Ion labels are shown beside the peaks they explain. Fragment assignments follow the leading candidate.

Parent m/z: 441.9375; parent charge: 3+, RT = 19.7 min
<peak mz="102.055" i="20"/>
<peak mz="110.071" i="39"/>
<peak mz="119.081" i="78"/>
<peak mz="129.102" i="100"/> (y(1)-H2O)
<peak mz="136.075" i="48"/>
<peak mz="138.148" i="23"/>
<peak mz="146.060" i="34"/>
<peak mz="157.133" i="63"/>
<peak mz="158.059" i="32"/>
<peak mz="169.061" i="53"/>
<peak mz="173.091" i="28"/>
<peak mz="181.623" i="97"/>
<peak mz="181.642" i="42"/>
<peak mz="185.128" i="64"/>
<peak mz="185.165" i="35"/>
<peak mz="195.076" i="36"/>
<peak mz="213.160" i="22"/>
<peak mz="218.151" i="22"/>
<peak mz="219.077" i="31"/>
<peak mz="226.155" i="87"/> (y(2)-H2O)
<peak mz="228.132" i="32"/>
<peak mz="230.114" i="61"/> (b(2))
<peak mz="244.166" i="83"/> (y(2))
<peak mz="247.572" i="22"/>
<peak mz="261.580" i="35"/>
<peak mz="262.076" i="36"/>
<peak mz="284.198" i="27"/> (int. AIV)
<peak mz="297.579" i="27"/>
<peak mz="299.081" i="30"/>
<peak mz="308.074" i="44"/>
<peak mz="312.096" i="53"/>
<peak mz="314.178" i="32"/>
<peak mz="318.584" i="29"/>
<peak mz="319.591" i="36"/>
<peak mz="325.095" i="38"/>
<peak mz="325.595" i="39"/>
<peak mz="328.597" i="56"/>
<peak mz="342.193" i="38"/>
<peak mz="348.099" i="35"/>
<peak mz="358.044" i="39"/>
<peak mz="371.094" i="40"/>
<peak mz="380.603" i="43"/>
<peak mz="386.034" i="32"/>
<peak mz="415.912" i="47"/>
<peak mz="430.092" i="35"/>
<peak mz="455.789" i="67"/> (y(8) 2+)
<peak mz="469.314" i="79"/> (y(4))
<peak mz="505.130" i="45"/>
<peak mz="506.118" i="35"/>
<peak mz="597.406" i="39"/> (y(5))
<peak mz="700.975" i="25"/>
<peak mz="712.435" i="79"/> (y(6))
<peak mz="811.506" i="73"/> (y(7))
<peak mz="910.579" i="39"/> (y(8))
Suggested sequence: TQAIVVDKPKPK (very high, 99%)
Modified residues: none; Chemical formula: C60H106N16O17; Calculated mass: 1322.7922 Da; Precursor mass error: -1.1 ppm; Matched intensity: 30%; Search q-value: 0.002; Neutral mass: 1322.791 Da; Specificity: one end was not made by the enzyme

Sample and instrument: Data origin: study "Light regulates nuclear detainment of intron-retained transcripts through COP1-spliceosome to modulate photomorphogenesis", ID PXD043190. Material from Arabidopsis thaliana was analysed. Experimental condition: genotype: DCS1 overexpression (YFP tag); treatment: immunoprecipitation bait DCS1 (YFP tag). Proteolysis: trypsin. The instrument in this experiment was Orbitrap Fusion; ions were fragmented by HCD.